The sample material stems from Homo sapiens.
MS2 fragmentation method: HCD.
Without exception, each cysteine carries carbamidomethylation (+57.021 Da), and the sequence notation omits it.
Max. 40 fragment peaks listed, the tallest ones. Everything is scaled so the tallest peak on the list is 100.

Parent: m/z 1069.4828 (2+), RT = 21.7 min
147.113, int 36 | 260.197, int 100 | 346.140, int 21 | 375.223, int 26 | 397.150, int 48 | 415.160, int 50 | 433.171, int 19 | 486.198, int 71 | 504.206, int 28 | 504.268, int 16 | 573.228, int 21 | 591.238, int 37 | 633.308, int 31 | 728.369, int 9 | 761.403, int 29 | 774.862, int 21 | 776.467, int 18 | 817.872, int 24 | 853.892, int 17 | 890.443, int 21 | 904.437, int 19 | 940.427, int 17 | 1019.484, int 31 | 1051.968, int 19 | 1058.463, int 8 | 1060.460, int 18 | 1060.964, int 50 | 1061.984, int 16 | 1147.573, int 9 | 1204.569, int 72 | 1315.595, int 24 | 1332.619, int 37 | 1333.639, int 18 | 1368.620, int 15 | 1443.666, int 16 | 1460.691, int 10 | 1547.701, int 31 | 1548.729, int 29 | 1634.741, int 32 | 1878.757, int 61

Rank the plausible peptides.
1. [Gln->pyro-Glu]-QFSSASSQQGQEEKEEDLK | 99%

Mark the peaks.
{"147.113": "y(1)", "260.197": "y(2)", "346.140": "b(3)", "375.223": "y(3)", "415.160": "b(4)-18", "433.171": "b(4)", "486.198": "b(5)-18", "504.206": "b(5)", "504.268": "y(4)", "573.228": "b(6)-18", "591.238": "b(6)", "633.308": "y(5)", "761.403": "y(6)", "817.872": "y(14)^2", "890.443": "y(7)", "940.427": "y(17)^2", "1019.484": "y(8)", "1060.460": "p-18^2", "1060.964": "p-17^2", "1204.569": "y(10)", "1315.595": "y(11)-17", "1332.619": "y(11)", "1443.666": "y(12)-17", "1460.691": "y(12)", "1547.701": "y(13)", "1634.741": "y(14)", "1878.757": "b(17)"}